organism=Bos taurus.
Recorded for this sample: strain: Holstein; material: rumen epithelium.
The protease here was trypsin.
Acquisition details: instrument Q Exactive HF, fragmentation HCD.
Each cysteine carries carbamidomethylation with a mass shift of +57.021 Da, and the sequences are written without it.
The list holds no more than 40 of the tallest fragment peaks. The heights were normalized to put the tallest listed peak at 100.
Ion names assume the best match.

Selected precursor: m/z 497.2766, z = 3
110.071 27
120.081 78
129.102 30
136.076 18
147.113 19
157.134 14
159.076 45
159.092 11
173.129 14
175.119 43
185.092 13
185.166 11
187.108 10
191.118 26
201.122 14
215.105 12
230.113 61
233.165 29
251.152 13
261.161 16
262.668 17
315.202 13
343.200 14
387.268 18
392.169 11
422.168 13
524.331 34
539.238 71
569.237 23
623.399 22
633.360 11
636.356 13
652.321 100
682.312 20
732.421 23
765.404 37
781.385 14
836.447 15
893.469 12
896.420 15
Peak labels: {"175.119": "y1+", "387.268": "y3+", "524.331": "y4+", "262.668": "y4++", "623.399": "y5+", "636.356": "y10++", "230.113": "b4-NH3++", "191.118": "a2+", "110.071": "Imm-H", "120.081": "Imm-F", "136.076": "Imm-Y"}
Possible sequences:
  AFKEEYVVHLVR (0.90)
Molecular formula: C70H108N18O18
Calculated mass: 1488.8089 Da
Mass error: -0.6 ppm
Backbone bonds with an ion: 5 of 11
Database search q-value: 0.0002
Species: Bos taurus
Stretches of unproven order: A1-F2, K3-V7, L10-V11
Probably mixed in: TGAILFCGR (2+), giving b2+ 159.076, b4+ 343.200, y3+ 392.169, y4+ 539.238, y5+ 652.321, y6+ 765.404, y7+ 836.447, y8+ 893.469